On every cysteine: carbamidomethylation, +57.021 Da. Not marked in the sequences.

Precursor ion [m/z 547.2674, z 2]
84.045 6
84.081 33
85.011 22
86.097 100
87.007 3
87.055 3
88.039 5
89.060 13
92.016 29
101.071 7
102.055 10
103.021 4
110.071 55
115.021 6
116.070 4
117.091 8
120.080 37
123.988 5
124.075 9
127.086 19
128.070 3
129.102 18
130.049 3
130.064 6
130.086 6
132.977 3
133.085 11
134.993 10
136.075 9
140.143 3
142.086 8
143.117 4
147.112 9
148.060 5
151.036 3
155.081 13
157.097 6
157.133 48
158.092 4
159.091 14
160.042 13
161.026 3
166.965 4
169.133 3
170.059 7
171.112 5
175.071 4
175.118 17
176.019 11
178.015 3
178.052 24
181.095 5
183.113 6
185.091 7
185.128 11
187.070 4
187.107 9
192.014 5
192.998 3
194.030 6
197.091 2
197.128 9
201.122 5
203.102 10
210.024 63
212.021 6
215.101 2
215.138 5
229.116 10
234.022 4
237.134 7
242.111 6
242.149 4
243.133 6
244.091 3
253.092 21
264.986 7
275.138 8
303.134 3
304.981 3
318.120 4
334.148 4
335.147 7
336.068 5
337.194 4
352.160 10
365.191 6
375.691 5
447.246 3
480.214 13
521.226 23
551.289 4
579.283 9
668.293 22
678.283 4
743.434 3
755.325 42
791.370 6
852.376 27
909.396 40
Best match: ALGPSFWCR
Confidence in the match: 0.99
Could also be: nothing close
Modified residues: only the fixed ones | Theoretical neutral mass: 1092.5175 Da | Precursor error: +2.5 ppm | Share of listed intensity explained: 36% | Backbone bonds with an ion: 7 of 8 | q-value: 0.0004 | Observed mass: 1092.520 Da | Termini: one end was not made by the enzyme
Fragment annotation:
  86.097 imm. L/I
  120.080 imm. F
  157.133 a2
  158.092 y1-NH3
  159.091 imm. W
  175.118 y1
  185.128 b2
  242.111 internal GPS
  242.149 b3
  318.120 y2-NH3
  335.147 y2
  521.226 y3
  668.293 y4
  755.325 y5
  852.376 y6
  909.396 y7

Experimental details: Source species: Homo sapiens. Recorded for this sample: material: eccrine sweat; clinical group: healthy. Protease: trypsin. Data acquired on Q Exactive Plus. Fragment m/z values are singly charged equivalents where a charge could be assigned, and as recorded otherwise.